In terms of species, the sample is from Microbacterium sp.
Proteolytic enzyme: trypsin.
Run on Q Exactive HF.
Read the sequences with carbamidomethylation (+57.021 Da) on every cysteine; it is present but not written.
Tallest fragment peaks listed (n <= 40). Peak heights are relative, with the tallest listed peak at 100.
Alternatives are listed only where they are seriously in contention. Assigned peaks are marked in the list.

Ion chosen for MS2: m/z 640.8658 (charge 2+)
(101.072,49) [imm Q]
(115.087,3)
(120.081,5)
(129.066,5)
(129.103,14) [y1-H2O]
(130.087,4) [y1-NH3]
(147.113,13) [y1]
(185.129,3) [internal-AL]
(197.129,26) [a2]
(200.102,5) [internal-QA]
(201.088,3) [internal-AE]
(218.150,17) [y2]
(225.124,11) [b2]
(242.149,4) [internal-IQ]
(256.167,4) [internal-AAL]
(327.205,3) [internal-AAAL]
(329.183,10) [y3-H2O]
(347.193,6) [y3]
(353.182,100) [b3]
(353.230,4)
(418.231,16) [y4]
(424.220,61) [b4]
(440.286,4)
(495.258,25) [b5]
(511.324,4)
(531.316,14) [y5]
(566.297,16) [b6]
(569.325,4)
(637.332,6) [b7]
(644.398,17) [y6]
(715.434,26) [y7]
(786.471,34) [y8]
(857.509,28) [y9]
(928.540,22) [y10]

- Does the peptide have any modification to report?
  Yes. Mods: cyclisation to pyroglutamate on the N-terminus.

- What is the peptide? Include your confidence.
  [Gln->pyro-Glu]-QIQAAAALLAEAK
Certainty: 99%